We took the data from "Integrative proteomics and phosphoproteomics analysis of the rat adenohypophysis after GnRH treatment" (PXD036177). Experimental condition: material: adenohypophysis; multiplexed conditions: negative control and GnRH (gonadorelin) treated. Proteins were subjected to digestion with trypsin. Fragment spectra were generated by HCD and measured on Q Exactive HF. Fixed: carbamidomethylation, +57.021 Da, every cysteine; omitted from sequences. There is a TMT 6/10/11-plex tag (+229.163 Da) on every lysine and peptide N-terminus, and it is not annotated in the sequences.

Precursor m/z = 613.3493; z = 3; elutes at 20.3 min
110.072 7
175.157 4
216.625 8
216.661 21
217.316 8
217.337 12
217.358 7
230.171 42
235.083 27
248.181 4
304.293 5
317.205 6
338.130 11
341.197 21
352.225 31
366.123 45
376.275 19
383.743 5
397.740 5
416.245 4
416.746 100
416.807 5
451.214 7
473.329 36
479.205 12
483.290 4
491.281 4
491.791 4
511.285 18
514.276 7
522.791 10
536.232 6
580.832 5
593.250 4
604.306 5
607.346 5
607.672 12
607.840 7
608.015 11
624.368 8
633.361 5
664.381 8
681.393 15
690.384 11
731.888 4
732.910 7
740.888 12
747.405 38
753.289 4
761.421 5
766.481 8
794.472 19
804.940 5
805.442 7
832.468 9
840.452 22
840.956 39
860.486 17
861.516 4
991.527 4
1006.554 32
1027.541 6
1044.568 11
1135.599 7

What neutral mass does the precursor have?
Computed: 1837.026 Da. Method: (m/z − 1.00728) × 3.

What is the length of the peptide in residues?
13 residues long.

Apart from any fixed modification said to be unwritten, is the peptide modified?
None to report.

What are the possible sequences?
SGHLGLPDEGNRK
Chance of being right: 99%
Lower-ranked matches: nothing close

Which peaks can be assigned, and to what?
ion	m/z
immonium H	110.072
cleaved tag	230.171
b1	317.205
b5^2+	341.197
y4^2+	352.225
y1	376.275
b6^2+	397.740
y5^2+	416.746
a3	483.290
b3	511.285
y7-NH3^2+	514.276
y7^2+	522.791
precursor-H2O^3+	607.346
precursor-NH3^3+	607.672
y9^2+	607.840
b4	624.368
y10^2+	664.381
b5	681.393
b12^2+	731.888
y11^2+	732.910
y12^2+	761.421
a6	766.481
b6	794.472
b8	1006.554
y7-NH3	1027.541
y7	1044.568
b9	1135.599

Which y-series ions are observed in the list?
y1, y4, y5, y7, y9, y10, y11 and y12.

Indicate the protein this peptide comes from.
Secretogranin-2 (Scg2, P10362), residues 287 to 299; number of other genes with the same peptide: 1.

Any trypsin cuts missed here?
It contains 1, located after R12.